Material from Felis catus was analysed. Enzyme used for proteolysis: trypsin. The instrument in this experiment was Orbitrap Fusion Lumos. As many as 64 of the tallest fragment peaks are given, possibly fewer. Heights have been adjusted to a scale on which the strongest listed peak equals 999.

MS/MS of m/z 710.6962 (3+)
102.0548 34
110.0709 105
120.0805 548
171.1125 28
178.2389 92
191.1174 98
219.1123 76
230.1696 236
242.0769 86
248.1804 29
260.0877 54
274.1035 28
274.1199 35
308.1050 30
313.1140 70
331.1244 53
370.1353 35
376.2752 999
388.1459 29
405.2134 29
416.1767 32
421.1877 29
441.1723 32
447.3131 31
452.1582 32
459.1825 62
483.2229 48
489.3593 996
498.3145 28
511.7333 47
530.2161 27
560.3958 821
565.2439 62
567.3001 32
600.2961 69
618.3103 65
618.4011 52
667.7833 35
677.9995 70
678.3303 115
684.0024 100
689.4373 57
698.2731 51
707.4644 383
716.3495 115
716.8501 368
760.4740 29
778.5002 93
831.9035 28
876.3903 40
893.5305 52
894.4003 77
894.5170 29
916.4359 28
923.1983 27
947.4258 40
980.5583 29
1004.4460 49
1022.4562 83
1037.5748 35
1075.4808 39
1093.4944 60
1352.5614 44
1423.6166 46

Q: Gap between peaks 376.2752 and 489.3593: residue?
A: They sit 113.0841 apart, and that matches leucine or isoleucine (L/I) (residue mass 113.0841).

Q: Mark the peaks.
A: {"376.2752": "y1", "489.3593": "y2", "560.3958": "y3", "707.4644": "y4", "778.5002": "y5", "893.5305": "y6", "980.5583": "y7", "1037.5748": "y8", "171.1125": "b2", "405.2134": "b4", "565.2439": "b5", "678.3303": "b6", "894.4003": "b8", "1022.4562": "b10", "1093.4944": "b11", "1352.5614": "b14", "1423.6166": "b15", "876.3903": "b8-H2O", "947.4258": "b9-H2O", "1004.4460": "b10-H2O", "1075.4808": "b11-H2O", "191.1174": "int AF-CO", "219.1123": "int AF", "242.0769": "int GSD-H2O", "260.0877": "int GSD", "274.1035": "int SDA", "274.1199": "int C[+57.0215]L", "308.1050": "int FC[+57.0215]", "331.1244": "int AGSD", "421.1877": "int FC[+57.0215]L", "452.1582": "int GSFC[+57.0215]", "102.0548": "Imm-E", "120.0805": "Imm-F", "230.1696": "cleaved tag"}

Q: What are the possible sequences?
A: IGSFC[+57.0215]LSEAGAGSDAFALK[+229.1629] - high

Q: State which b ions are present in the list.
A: b2, b4, b5, b6, b8, b10, b11, b14 and b15.

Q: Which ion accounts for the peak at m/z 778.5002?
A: The peak at m/z 778.5002 comes from y5, that is, the last 5 residues (AFALK), charge 1+.

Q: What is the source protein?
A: Short/branched chain specific acyl-CoA dehydrogenase, mitochondrial (ACADSB, A0ABI7X857), residues 207 to 225.